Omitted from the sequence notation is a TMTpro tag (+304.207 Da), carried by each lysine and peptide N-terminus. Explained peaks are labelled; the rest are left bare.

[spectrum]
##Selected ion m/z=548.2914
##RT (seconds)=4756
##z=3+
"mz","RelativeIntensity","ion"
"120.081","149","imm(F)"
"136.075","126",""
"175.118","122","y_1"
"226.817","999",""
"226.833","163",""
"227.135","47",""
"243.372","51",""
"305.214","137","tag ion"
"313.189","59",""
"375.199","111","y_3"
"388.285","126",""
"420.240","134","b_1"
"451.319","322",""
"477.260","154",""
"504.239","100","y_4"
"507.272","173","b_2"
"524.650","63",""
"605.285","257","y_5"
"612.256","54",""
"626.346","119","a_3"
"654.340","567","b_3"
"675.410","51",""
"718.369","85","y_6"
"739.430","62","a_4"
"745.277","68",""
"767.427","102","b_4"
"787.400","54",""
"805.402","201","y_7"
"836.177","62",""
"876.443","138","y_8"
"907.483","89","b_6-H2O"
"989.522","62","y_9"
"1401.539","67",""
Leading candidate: DSFLASLTEAER
Conf.: 99%
Mods: only the fixed ones; Intensity explained: 51%; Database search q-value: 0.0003; Measured neutral mass: 1641.852 Da; Order not fixed by the main ion series: A10-E11

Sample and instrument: Proteins were subjected to digestion with trypsin. Instrument of acquisition: Orbitrap Fusion Lumos.